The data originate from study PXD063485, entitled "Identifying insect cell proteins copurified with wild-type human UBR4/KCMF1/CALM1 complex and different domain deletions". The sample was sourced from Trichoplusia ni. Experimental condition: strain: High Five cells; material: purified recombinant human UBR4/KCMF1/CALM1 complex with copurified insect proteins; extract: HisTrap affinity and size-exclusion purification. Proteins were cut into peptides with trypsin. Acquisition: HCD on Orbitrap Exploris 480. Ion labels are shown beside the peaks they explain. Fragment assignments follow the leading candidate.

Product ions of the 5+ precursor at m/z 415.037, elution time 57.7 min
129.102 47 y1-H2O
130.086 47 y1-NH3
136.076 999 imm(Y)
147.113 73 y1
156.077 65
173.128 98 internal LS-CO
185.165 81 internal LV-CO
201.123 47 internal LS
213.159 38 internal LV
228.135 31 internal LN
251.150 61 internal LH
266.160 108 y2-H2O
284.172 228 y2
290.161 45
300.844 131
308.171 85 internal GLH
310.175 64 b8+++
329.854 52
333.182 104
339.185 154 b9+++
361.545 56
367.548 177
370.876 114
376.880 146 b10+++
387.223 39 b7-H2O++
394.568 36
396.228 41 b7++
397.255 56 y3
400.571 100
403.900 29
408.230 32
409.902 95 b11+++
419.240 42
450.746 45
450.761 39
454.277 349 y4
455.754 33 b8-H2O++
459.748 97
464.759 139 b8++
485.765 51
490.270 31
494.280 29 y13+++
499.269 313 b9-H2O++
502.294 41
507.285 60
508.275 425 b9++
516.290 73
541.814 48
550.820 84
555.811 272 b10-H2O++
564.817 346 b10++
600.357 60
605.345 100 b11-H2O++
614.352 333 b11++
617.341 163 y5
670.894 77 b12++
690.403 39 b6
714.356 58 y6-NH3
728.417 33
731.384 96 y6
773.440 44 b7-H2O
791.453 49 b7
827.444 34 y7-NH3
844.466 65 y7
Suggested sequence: PHRLSVTHSLVLNYGLHK
Confidence in the match: almost certain
Chemical formula: C94H151N29O24; Calculated mass: 2070.1487 Da; Source protein: Histone deacetylase (LOC113503209, A0A7E5WJI4); Measured neutral mass: 2070.149 Da; Residues whose order the peaks leave open: P1-S5